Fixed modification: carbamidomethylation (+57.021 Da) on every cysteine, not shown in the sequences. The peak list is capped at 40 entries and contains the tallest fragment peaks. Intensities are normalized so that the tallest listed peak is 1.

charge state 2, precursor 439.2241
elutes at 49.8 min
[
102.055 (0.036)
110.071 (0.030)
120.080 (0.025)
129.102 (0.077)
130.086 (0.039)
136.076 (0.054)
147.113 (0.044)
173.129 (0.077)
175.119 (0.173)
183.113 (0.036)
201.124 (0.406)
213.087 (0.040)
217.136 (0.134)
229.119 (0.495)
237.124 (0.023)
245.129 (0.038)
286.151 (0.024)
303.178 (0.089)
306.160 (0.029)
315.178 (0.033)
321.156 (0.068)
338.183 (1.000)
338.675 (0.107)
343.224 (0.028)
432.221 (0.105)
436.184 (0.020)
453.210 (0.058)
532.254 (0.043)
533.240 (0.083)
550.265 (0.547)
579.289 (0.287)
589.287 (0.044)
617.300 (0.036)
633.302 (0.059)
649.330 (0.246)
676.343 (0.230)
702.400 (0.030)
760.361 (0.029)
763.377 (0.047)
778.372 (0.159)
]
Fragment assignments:
mz,ion
175.119,y1 +R
338.183,y2 +Y
453.210,y3 +D
550.265,y4 +P
649.330,y5 +V
778.372,y6 +E
229.119,b2 +VE
321.156,y2-17
436.184,y3-17
532.254,y4-18
533.240,y4-17
760.361,y6-18
201.124,a2
213.087,int(PD)
102.055,imm E
136.076,imm Y
Candidates, best first:
* VEVPDYR, 99%
Modified residues: none | Chemical formula: C39H60N10O13 | Precursor mass error: -0.6 ppm | Share of listed intensity explained: 67% | Backbone bonds with an ion: 6 of 6 | Protein match: NADH dehydrogenase [ubiquinone] 1 beta subcomplex subunit 3 (g.4466, A0A1B6GHE9) | Residues: 11-17 | Neutral mass: 876.434 Da | Residues the ladder does not order: none

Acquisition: Proteolysis: trypsin. MS used: Orbitrap Fusion Lumos.